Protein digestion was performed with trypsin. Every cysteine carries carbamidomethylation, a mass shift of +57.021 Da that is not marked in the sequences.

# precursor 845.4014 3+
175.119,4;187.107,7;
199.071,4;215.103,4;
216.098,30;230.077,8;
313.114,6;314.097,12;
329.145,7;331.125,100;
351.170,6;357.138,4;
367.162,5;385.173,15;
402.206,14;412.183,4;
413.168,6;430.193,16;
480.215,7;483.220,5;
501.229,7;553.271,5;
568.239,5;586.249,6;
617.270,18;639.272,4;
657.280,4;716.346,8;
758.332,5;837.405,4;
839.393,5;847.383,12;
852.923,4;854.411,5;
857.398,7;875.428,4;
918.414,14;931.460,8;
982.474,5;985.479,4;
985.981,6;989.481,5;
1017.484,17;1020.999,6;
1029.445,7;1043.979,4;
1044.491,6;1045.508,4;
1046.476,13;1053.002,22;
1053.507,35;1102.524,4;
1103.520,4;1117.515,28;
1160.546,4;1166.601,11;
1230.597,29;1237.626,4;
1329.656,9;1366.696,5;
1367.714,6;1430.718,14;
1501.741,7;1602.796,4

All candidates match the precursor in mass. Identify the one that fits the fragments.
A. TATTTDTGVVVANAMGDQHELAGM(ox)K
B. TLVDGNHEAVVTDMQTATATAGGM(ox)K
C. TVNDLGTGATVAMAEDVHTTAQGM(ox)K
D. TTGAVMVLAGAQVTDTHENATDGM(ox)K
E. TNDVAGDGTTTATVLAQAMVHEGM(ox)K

E; TNDVAGDGTTTATVLAQAMVHEGM(ox)K.

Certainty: 0.99
Matched peaks:
331.125,b3
1053.507,y21^2+ M+1
216.098,b2
1230.597,y11
1117.515,y10
1053.002,y21^2+
617.270,y5
1017.484,y20^2+
430.193,b4
1430.718,y13
918.414,y8
1046.476,y9
314.097,b3-NH3
847.383,y7
1166.601,y11-CH4SO
1329.656,y12
931.460,y18^2+
716.346,y6
230.077,internal ND
480.215,y4
1029.445,y9-NH3
187.107,internal DV-CO
501.229,b5
329.145,internal NDV
1501.741,y14
413.168,b4-NH3
351.170,y3
313.114,b3-H2O
1044.491,y21-NH3^2+
1020.999,y21-CH4SO^2+
985.981,y20-CH4SO^2+ M+1
553.271,y5-CH4SO
839.393,prec-H2O^3+
483.220,b5-H2O
982.474,y9-CH4SO
1602.796,y15
215.103,internal DV
199.071,b2-NH3
412.183,b4-H2O
985.479,y20-CH4SO^2+